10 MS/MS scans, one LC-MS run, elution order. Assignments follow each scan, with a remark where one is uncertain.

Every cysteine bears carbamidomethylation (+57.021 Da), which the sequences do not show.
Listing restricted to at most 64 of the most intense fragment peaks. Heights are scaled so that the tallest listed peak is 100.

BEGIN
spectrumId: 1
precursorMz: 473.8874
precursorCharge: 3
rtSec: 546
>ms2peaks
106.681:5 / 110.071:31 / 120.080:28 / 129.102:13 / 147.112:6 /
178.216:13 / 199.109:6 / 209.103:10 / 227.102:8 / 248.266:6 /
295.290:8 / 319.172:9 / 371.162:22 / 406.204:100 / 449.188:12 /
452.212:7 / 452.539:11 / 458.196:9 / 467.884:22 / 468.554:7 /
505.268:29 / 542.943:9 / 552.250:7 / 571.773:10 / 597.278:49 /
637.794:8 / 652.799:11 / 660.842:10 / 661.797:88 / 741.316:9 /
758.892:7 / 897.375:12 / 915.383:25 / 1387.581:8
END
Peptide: PEARDGDSSVSSGR
Confidence in the match: highly likely
Formula: C54H90N20O25
Precursor mass error: +1.2 ppm
Share of listed intensity explained: 68%
Peptide ends: one end was not made by the enzyme
Explained peaks: [(199.109, "a2"), (227.102, "b2"), (319.172, "y3"), (371.162, "b7^2"), (406.204, "y4"), (449.188, "b9-H2O^2"), (458.196, "b9^2"), (467.884, "prec-H2O^3"), (505.268, "y5"), (552.250, "b5-NH3"), (597.278, "y12^2"), (652.799, "y13-H2O^2"), (661.797, "y13^2"), (741.316, "b7"), (897.375, "b9-H2O"), (915.383, "b9")]

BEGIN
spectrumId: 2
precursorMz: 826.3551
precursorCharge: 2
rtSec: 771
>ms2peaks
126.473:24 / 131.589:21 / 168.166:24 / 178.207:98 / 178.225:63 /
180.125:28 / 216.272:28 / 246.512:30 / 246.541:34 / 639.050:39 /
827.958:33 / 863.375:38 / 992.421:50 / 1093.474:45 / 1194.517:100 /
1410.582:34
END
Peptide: SGPSETTESNTAEGER
Confidence in the match: highly likely
Formula: C63H102N20O32
Precursor mass error: -0.8 ppm
Share of listed intensity explained: 39%
Peptide ends: one end was not made by the enzyme
Explained peaks: [(863.375, "y8"), (992.421, "y9"), (1093.474, "y10"), (1194.517, "y11"), (1410.582, "y13")]

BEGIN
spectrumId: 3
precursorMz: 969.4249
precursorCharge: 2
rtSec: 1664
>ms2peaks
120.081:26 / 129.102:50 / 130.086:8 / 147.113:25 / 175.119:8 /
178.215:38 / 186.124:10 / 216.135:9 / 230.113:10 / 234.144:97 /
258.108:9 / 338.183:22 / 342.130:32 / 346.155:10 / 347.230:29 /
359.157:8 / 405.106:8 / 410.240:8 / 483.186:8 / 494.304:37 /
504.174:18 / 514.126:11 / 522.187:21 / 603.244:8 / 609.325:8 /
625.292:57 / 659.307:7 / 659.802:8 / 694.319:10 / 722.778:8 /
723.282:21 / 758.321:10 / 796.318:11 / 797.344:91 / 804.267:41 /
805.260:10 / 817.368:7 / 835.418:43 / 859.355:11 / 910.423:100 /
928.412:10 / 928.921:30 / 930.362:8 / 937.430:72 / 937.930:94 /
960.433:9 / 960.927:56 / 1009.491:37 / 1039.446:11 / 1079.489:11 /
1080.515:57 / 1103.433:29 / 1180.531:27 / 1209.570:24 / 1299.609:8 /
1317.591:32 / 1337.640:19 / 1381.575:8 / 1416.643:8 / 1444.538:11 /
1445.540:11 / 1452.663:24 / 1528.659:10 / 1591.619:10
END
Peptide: SSMSEVHTDEPEDFISK
Confidence in the match: almost certain
Formula: C81H124N20O33S
Precursor mass error: -0.4 ppm
Share of listed intensity explained: 45%
Peptide ends: one end was not made by the enzyme
Explained peaks: [(120.081, "imm F"), (129.102, "y1-H2O"), (130.086, "y1-NH3"), (147.113, "y1"), (216.135, "y2-H2O"), (234.144, "y2"), (338.183, "int VHT"), (342.130, "int DEP"), (347.230, "y3"), (483.186, "int HTDE"), (494.304, "y4"), (504.174, "b5-H2O"), (522.187, "b5"), (603.244, "b6-H2O"), (609.325, "y5"), (659.307, "y11^2"), (659.802, "y11^2 iso1"), (722.778, "b13^2"), (758.321, "b7"), (796.318, "b14^2"), (835.418, "y7"), (859.355, "b8"), (960.433, "prec-H2O^2"), (960.927, "prec-NH3^2"), (1079.489, "y9"), (1103.433, "b10"), (1180.531, "y10"), (1317.591, "y11"), (1416.643, "y12"), (1444.538, "b13"), (1445.540, "b13 iso1"), (1528.659, "y13-NH3"), (1591.619, "b14")]

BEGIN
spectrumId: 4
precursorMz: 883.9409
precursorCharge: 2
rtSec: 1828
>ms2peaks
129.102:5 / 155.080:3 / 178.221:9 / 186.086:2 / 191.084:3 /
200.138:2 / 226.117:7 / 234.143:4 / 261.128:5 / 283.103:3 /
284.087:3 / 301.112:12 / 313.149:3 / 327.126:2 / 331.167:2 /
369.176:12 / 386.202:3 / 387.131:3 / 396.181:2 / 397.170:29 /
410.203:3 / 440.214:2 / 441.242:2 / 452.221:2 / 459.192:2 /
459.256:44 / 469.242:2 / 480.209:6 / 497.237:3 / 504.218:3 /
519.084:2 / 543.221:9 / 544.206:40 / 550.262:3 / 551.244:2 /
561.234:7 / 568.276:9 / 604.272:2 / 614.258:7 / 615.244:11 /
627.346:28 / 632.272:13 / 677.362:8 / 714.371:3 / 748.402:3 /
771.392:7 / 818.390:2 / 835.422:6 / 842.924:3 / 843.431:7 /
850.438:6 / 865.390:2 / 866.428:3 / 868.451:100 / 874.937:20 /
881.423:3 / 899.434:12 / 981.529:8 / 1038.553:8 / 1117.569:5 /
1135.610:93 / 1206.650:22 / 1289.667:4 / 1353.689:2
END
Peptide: GDLM(ox)QAPGLPGSPAPQSK
Confidence in the match: highly likely
Formula: C75H123N21O26S
Precursor mass error: +0.2 ppm
Share of listed intensity explained: 79%
Peptide ends: one end was not made by the enzyme
Explained peaks: [(129.102, "y1-H2O"), (155.080, "int PG"), (226.117, "int PQ"), (234.143, "y2"), (261.128, "int LM(ox)"), (313.149, "int PQS"), (369.176, "b4-CH4SO"), (410.203, "int PGSPA"), (441.242, "y4-H2O"), (459.256, "y4"), (497.237, "b5-CH4SO"), (504.218, "int DLM(ox)Q"), (543.221, "b5-H2O"), (544.206, "b5-NH3"), (561.234, "b5"), (568.276, "b6-CH4SO"), (604.272, "a6"), (614.258, "b6-H2O"), (615.244, "b6-NH3"), (627.346, "y6"), (632.272, "b6"), (714.371, "y7"), (771.392, "y8"), (835.422, "b9-CH4SO"), (850.438, "y9-H2O"), (868.451, "y9"), (874.937, "prec-H2O^2"), (881.423, "b9-H2O"), (899.434, "b9"), (981.529, "y10"), (1038.553, "y11"), (1135.610, "y12"), (1206.650, "y13")]

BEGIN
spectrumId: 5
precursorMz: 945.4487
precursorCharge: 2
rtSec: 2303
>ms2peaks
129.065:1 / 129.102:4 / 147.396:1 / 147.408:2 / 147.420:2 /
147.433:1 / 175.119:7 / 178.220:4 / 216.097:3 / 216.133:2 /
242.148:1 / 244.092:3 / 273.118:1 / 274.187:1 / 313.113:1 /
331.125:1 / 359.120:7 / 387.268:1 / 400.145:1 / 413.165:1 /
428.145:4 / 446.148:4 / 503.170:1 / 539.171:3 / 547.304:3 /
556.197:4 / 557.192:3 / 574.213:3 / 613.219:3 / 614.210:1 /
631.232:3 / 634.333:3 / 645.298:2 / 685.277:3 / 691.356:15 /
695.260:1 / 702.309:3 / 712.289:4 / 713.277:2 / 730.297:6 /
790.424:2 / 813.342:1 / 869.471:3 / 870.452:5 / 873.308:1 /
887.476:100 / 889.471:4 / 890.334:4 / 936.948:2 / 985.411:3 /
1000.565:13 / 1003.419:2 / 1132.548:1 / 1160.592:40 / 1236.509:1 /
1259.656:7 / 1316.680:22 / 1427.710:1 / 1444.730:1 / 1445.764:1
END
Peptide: AGDDSQGVCIPVGSCLVR
Confidence in the match: almost certain
Formula: C76H128N24O28S2
Precursor mass error: +3.0 ppm
Share of listed intensity explained: 88%
Peptide ends: one end was not made by the enzyme
Explained peaks: [(129.065, "b2"), (175.119, "y1"), (216.097, "a3"), (244.092, "b3"), (273.118, "int SQG"), (274.187, "y2"), (331.125, "a4"), (359.120, "b4"), (387.268, "y3"), (428.145, "b5-H2O"), (446.148, "b5"), (547.304, "y4"), (556.197, "b6-H2O"), (557.192, "b6-NH3"), (574.213, "b6"), (613.219, "b7-H2O"), (614.210, "b7-NH3"), (631.232, "b7"), (634.333, "y5"), (691.356, "y6"), (702.309, "a8"), (712.289, "b8-H2O"), (713.277, "b8-NH3"), (730.297, "b8"), (790.424, "y7"), (869.471, "y8-H2O"), (870.452, "y8-NH3"), (873.308, "b9-NH3"), (887.476, "y8"), (890.334, "b9"), (936.948, "prec-NH3^2"), (985.411, "b10-H2O"), (1000.565, "y9"), (1003.419, "b10"), (1160.592, "y10"), (1259.656, "y11"), (1316.680, "y12"), (1427.710, "y13-NH3"), (1444.730, "y13")]

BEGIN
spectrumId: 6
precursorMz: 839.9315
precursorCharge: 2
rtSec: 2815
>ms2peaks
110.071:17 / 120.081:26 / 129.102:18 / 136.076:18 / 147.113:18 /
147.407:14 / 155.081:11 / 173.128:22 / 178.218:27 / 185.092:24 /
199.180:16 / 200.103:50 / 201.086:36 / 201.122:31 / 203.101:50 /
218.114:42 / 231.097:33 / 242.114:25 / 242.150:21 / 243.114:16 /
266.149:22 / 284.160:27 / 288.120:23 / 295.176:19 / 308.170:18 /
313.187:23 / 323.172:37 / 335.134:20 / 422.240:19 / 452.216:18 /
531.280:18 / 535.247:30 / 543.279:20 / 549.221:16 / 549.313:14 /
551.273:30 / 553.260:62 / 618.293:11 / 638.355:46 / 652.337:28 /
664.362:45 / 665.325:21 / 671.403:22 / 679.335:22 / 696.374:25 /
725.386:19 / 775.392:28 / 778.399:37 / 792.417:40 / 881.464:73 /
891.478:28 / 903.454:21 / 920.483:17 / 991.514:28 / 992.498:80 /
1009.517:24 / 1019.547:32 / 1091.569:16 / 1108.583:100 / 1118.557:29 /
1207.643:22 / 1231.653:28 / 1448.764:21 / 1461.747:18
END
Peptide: TEGPSVVQGWGHLLQA
Confidence in the match: almost certain
Formula: C75H115N21O23
Precursor mass error: +0.6 ppm
Share of listed intensity explained: 52%
Peptide ends: one end was not made by the enzyme
Explained peaks: [(110.071, "imm H"), (155.081, "int GP"), (185.092, "int PS"), (200.103, "y2-H2O"), (201.086, "y2-NH3"), (203.101, "a2"), (218.114, "y2"), (231.097, "b2"), (242.114, "int GPS"), (242.150, "int LQ"), (266.149, "int PSV-H2O"), (284.160, "int PSV"), (288.120, "b3"), (308.170, "int GHL"), (313.187, "y3-H2O"), (553.260, "b6-H2O"), (618.293, "b12^2"), (638.355, "y6"), (652.337, "b7-H2O"), (696.374, "y13^2"), (881.464, "y8"), (992.498, "y9-NH3"), (1009.517, "y9"), (1091.569, "y10-NH3"), (1108.583, "y10"), (1207.643, "y11"), (1448.764, "y14"), (1461.747, "b14")]

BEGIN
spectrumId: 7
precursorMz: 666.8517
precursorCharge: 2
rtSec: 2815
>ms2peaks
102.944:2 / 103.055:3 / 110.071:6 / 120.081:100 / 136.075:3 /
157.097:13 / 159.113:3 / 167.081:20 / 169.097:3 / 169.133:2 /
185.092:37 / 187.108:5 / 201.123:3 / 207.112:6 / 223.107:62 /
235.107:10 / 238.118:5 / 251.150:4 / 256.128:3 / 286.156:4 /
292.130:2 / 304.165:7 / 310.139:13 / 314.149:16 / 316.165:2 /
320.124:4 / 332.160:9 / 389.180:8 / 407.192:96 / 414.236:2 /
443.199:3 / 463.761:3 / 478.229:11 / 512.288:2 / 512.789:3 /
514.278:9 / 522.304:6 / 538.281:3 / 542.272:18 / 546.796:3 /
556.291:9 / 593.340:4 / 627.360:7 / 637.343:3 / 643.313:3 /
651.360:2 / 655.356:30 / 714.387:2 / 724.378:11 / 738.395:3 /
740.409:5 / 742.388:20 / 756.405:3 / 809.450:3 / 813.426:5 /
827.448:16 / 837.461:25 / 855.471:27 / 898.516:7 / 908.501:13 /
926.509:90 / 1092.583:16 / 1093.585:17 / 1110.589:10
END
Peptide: VSFAHLSLAPSFG
Confidence in the match: almost certain
Formula: C63H93N15O17
Precursor mass error: +1.1 ppm
Share of listed intensity explained: 89%
Peptide ends: one end was not made by the enzyme
Explained peaks: [(110.071, "imm H"), (120.081, "imm F"), (157.097, "int PS-CO"), (159.113, "a2"), (167.081, "int PS-H2O"), (169.097, "b2-H2O"), (185.092, "int PS"), (187.108, "b2"), (201.123, "int LS"), (207.112, "int SF-CO"), (223.107, "y2"), (235.107, "int SF"), (238.118, "int APS-H2O"), (251.150, "int HL"), (256.128, "int APS"), (292.130, "y3-H2O"), (310.139, "y3"), (314.149, "int PSF-H2O"), (316.165, "b3-H2O"), (332.160, "int PSF"), (389.180, "y4-H2O"), (407.192, "y4"), (443.199, "int SFAH"), (463.761, "b9^2"), (478.229, "y5"), (512.288, "b10^2"), (514.278, "a5"), (542.272, "b5"), (546.796, "b11-H2O^2"), (627.360, "a6"), (637.343, "b6-H2O"), (655.356, "b6"), (714.387, "a7"), (724.378, "b7-H2O"), (742.388, "b7"), (837.461, "b8-H2O"), (855.471, "b8"), (898.516, "a9"), (908.501, "b9-H2O"), (926.509, "b9"), (1092.583, "b11-H2O"), (1093.585, "b11-H2O iso1"), (1110.589, "b11")]

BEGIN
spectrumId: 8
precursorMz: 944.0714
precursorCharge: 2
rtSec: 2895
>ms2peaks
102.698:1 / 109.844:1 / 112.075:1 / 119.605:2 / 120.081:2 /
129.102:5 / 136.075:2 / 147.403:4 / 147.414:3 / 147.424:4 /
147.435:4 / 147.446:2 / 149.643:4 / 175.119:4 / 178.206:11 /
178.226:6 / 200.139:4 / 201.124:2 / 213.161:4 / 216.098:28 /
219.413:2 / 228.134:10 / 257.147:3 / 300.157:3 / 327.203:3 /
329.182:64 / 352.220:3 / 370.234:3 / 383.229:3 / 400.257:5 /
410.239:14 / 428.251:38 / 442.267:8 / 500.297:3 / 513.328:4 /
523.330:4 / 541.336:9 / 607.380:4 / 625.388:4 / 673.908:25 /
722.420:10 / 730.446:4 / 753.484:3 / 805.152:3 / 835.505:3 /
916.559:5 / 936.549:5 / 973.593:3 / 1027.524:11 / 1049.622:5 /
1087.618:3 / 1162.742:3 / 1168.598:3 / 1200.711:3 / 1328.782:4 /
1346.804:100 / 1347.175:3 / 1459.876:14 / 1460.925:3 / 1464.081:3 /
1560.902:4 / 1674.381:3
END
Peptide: LVTNIPSIITLKYGNLK
Confidence in the match: more likely than not
Explained peaks: [(129.102, "y1-H2O"), (136.075, "imm Y"), (200.139, "int NI-CO"), (201.124, "int VT"), (213.161, "b2"), (216.098, "int TN"), (228.134, "int NI"), (329.182, "int TNI"), (400.257, "a4"), (410.239, "b4-H2O"), (428.251, "b4"), (523.330, "b5-H2O"), (541.336, "b5"), (625.388, "y11^2"), (673.908, "y12^2"), (722.420, "y6"), (730.446, "y13^2"), (835.505, "y7"), (936.549, "y8"), (1049.622, "y9"), (1162.742, "y10"), (1328.782, "y12-H2O"), (1346.804, "y12"), (1459.876, "y13")]

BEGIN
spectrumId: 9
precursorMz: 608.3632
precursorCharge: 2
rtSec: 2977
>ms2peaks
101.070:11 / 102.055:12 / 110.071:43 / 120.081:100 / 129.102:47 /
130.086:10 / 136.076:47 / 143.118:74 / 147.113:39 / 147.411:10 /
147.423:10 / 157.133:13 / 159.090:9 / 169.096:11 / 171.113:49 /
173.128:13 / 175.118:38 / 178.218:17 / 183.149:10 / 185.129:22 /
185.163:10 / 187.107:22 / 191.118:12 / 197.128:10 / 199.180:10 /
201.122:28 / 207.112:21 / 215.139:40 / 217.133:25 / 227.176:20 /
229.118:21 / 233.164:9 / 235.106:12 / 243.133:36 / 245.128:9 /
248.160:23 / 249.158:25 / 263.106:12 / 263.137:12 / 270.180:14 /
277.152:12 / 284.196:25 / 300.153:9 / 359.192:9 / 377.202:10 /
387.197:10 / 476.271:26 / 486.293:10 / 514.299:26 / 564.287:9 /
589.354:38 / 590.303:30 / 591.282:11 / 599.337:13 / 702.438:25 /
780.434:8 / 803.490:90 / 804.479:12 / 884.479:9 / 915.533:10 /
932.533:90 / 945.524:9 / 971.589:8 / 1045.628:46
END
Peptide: GILETILVETK
Confidence in the match: almost certain
Formula: C55H98N12O18
Precursor mass error: -0.3 ppm
Share of listed intensity explained: 49%
Peptide ends: one end was not made by the enzyme
Explained peaks: [(102.055, "imm E"), (129.102, "y1-H2O"), (130.086, "y1-NH3"), (143.118, "a2"), (147.113, "y1"), (171.113, "b2"), (197.128, "int TI-H2O"), (199.180, "int IL-CO"), (201.122, "int VE-CO"), (215.139, "int TI"), (227.176, "int IL"), (229.118, "int VE"), (243.133, "int LE"), (248.160, "y2"), (284.196, "b3"), (359.192, "y3-H2O"), (377.202, "y3"), (476.271, "y4"), (589.354, "y5"), (702.438, "y6"), (803.490, "y7"), (932.533, "y8")]

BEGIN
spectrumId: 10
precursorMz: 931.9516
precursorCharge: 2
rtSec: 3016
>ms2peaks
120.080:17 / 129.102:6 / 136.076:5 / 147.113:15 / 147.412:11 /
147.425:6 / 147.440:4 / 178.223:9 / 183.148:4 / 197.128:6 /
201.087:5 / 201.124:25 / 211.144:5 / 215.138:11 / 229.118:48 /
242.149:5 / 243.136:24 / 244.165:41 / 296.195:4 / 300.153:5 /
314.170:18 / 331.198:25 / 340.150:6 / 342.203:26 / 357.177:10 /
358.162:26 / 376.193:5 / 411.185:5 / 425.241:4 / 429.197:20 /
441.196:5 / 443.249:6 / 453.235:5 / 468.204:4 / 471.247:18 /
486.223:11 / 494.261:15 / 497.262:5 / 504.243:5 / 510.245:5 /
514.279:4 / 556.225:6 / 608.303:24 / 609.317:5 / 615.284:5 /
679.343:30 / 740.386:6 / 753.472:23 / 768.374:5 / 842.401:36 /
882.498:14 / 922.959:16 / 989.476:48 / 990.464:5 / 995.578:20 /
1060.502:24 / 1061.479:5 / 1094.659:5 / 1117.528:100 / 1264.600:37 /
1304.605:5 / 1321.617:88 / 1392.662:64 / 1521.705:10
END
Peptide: LDLEAGFGAFYANYSPK
Confidence in the match: almost certain
Formula: C88H123N19O26
Precursor mass error: -0.0 ppm
Share of listed intensity explained: 80%
Peptide ends: one end was not made by the enzyme
Explained peaks: [(120.080, "imm F"), (129.102, "y1-H2O"), (136.076, "imm Y"), (147.113, "y1"), (201.087, "int EA"), (201.124, "a2"), (215.138, "int LE-CO"), (229.118, "b2"), (243.136, "int LE"), (244.165, "y2"), (314.170, "y3-NH3"), (331.198, "y3"), (340.150, "int DLE-H2O"), (342.203, "b3"), (358.162, "int DLE"), (429.197, "int DLEA"), (443.249, "a4"), (453.235, "b4-H2O"), (471.247, "b4"), (494.261, "y4"), (608.303, "y5"), (679.343, "y6"), (842.401, "y7"), (922.959, "prec-H2O^2"), (989.476, "y8"), (990.464, "y8 iso1"), (1060.502, "y9"), (1117.528, "y10"), (1264.600, "y11"), (1304.605, "y12-NH3"), (1321.617, "y12"), (1392.662, "y13"), (1521.705, "y14")]

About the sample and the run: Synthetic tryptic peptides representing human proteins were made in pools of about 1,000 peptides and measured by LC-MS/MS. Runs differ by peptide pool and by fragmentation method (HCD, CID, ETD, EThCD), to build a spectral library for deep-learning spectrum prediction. Recorded for this sample: run type: standard; material: synthetic tryptic peptide pool. Spectra from Orbitrap Fusion ETD, fragmentation method HCD. These are synthetic peptides, not a digest.